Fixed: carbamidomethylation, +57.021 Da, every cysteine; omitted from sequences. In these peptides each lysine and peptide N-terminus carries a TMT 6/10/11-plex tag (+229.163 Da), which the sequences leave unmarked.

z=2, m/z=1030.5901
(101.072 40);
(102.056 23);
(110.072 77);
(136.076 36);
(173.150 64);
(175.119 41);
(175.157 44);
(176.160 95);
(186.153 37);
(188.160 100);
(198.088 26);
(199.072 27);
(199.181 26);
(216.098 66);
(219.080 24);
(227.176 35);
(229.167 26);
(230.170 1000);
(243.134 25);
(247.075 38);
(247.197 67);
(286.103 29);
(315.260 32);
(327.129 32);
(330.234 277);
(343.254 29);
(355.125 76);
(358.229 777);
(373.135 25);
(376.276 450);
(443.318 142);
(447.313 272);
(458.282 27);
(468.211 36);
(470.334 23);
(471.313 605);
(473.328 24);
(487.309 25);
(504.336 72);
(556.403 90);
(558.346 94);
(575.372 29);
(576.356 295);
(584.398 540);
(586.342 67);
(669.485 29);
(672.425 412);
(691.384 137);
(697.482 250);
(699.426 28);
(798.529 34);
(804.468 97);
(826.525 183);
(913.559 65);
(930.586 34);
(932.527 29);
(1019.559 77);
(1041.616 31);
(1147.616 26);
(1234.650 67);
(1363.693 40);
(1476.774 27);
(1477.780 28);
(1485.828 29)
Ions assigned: 230.170 tag ion; 358.229 b1; 471.313 b2; 584.398 b3; 376.276 y1; 576.356 y3; 330.234 a1; 447.313 y2; 697.482 b4; 826.525 b5; 443.318 a2; 691.384 y4; 804.468 y5; 558.346 y3-H2O; 556.403 a3; 1019.559 y7; 1234.650 y9; 216.098 internal SQ; 913.559 b6; 101.072 imm Q; 1363.693 y10; 227.176 internal LL; 798.529 a5; 1041.616 b7; 932.527 y6; 669.485 a4; 1477.780 y11 isotope; 1476.774 y11; 198.088 internal SQ-H2O; 1147.616 y8; 199.181 internal LL-CO; 243.134 internal LE; 102.056 imm E
Peptide call: QLLLESQSQLDEAK 99%
Molecular formula: C84[13C]8H156N20[15N]2O30
Calculated monoisotopic mass: 2059.1567 Da
Error: +4.4 ppm
Backbone bonds with an ion: 13 of 13
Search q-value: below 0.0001
From protein: Ribosome-binding protein 1 (Rrbp1, Q99PL5)
Residues: 1427-1440
Protein's organism: Mus musculus
Order taken from the database: none

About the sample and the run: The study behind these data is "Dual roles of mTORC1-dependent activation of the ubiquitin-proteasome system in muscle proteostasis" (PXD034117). The biological source of the sample is Mus musculus. Experimental condition: material: skeletal muscle. The digestion used trypsin. Spectra were acquired on Q Exactive HF.